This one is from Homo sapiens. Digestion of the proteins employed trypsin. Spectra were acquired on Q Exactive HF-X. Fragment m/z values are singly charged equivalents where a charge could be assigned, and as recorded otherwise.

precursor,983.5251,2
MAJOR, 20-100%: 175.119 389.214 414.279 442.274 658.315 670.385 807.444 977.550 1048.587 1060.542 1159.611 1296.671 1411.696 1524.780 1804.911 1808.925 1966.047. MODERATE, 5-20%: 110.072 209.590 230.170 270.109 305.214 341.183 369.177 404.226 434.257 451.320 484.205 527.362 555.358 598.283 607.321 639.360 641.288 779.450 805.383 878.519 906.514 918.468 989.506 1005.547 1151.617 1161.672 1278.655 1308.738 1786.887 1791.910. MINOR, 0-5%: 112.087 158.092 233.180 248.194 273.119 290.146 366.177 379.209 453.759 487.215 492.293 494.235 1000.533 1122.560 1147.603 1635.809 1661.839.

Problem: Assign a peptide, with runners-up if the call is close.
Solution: (+304.21)-HLDHVAALFPGDVDR (prob. 0.99)

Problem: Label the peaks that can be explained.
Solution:
- 110.072: immonium H
- 112.087: immonium R-NH3
- 158.092: y1-NH3
- 175.119: y1
- 270.109: internal-PGD
- 273.119: y2-NH3
- 290.146: y2
- 305.214: cleaved tag
- 366.177: internal-LDH
- 369.177: internal-PGDV
- 379.209: internal-HVAA
- 389.214: y3
- 414.279: a1
- 442.274: b1
- 484.205: internal-PGDVD
- 487.215: y4-NH3
- 527.362: a2
- 555.358: b2
- 641.288: y6-NH3
- 658.315: y6
- 670.385: b3
- 779.450: a4
- 805.383: y7
- 807.444: b4
- 878.519: a5
- 906.514: b5
- 918.468: y8
- 977.550: b6
- 989.506: y9
- 1048.587: b7
- 1060.542: y10
- 1159.611: y11
- 1161.672: b8
- 1278.655: y12-H2O
- 1296.671: y12
- 1308.738: b9
- 1411.696: y13
- 1524.780: y14
- 1966.047: parent

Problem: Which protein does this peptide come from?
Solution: Glycogen phosphorylase, brain form (PYGB, P11216), residues 411 to 425.

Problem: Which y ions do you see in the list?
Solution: y1, y2, y3, y6, y7, y8, y9, y10, y11, y12, y13 and y14.

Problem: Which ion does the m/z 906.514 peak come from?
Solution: m/z 906.514 corresponds to b5, i.e. the first 5 residues (HLDHV), charge 1+.

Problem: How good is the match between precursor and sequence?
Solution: Compared with the calculated m/z (983.5269), the error amounts to -1.9 ppm.